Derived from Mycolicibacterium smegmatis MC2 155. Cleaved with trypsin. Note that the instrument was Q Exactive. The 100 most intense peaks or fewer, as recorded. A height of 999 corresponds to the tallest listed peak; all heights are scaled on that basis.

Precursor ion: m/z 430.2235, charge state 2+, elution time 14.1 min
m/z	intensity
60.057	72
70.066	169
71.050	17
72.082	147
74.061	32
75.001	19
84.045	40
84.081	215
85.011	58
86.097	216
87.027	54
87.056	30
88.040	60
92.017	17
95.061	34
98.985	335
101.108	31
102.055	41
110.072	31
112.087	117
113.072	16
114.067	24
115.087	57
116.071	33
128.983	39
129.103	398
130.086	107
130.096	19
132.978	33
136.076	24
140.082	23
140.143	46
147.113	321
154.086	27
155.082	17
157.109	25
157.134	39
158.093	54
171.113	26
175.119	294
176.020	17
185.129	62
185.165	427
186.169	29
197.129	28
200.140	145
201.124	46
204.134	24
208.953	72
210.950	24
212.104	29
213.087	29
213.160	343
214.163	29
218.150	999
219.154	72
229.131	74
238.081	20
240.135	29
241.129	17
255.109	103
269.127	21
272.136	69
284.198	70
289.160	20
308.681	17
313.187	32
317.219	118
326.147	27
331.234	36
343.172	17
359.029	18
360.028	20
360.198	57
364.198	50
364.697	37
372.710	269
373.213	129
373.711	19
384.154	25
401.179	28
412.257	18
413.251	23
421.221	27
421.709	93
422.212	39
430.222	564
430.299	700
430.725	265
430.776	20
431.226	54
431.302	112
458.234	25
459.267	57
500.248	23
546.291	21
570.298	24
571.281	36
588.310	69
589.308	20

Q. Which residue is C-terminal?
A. R, that is, arginine.

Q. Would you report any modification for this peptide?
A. None to report.

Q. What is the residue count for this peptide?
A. The peptide is 7 residues long.

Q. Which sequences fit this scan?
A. DREVANR - confident, 99%

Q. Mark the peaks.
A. 72.082 is Imm-V | 84.045 is Imm-E-H2O | 87.056 is Imm-N | 88.040 is a1 | 102.055 is Imm-E | 112.087 is Imm-R-NH3 | 157.109 is y1-H2O | 158.093 is y1-NH3 | 175.119 is y1 | 255.109 is b2-NH3 | 272.136 is b2 | 289.160 is y2 | 343.172 is b6(2+) | 360.198 is y3 | 364.198 is y6-NH3(2+) | 364.697 is y6-NH3(2+) M+1 | 372.710 is y6(2+) | 373.213 is y6(2+) M+1 | 373.711 is y6(2+) M+2 | 384.154 is b3-NH3 | 401.179 is b3 | 421.221 is p-H2O(2+) | 421.709 is p-NH3(2+) | 422.212 is p-NH3(2+) M+1 | 430.222 is p(2+) | 430.725 is p(2+) M+1 | 431.226 is p(2+) M+2 | 459.267 is y4 | 500.248 is b4 | 570.298 is y5-H2O | 571.281 is b5 | 588.310 is y5 | 589.308 is y5 M+1

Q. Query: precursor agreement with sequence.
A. Referenced to the computed m/z of 430.2227, the error is +1.9 ppm.

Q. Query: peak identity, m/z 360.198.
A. m/z 360.198 represents y3, namely the last 3 residues (ANR), charge 1+.